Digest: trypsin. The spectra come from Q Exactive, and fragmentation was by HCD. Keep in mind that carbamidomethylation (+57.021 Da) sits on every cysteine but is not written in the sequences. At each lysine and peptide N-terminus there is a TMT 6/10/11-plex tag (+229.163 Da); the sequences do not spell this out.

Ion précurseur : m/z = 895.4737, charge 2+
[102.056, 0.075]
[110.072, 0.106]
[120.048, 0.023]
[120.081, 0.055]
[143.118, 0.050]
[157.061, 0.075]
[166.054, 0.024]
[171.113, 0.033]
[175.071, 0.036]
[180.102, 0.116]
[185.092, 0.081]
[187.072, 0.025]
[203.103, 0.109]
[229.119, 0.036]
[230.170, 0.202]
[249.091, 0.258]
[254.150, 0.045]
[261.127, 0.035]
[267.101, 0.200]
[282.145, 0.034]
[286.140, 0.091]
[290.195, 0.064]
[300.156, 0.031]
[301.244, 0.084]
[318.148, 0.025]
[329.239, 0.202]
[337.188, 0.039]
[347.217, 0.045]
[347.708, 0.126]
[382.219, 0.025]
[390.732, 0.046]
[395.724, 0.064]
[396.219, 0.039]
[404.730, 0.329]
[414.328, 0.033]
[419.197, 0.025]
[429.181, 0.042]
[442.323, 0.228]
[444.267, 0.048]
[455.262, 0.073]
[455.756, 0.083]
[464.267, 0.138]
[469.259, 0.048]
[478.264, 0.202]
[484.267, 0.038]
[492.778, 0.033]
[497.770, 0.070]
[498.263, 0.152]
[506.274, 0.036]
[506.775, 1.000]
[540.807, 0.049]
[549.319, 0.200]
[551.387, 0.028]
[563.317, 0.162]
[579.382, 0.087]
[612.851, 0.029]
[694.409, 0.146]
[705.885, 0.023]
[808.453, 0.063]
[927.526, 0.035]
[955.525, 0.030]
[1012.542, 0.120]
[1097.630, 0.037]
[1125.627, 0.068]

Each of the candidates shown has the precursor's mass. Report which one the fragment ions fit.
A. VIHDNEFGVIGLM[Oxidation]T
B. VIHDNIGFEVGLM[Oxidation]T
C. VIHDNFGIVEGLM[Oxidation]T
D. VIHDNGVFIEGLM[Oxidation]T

C

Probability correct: 99%
Peak assignments: y2 = 267.101, b1 = 329.239, b2 = 442.323, b3 = 579.382, b4 = 694.409, b5 = 808.453, b6 = 955.525, b7 = 1012.542, b7 2+ = 506.775, b8 = 1125.627, b8 2+ = 563.317, b9 2+ = 612.851, b11 2+ = 705.885, y1-H2O = 102.056, y2-CH4SO = 203.103, y2-H2O = 249.091, y4-H2O = 419.197, b7-H2O 2+ = 497.770, b7-NH3 2+ = 498.263, a1 = 301.244, a2 = 414.328, a3 = 551.387, a6 = 927.526, a8 = 1097.630, internal-GI-CO = 143.118, internal-GI = 171.113, internal-EG = 187.072, internal-VE = 229.119, internal-LM[Oxidation] = 261.127, internal-EGL-H2O = 282.145, internal-VEG = 286.140, internal-EGL = 300.156, internal-GLM[Oxidation] = 318.148, Imm-H = 110.072, Imm-F = 120.081, tag ion = 230.170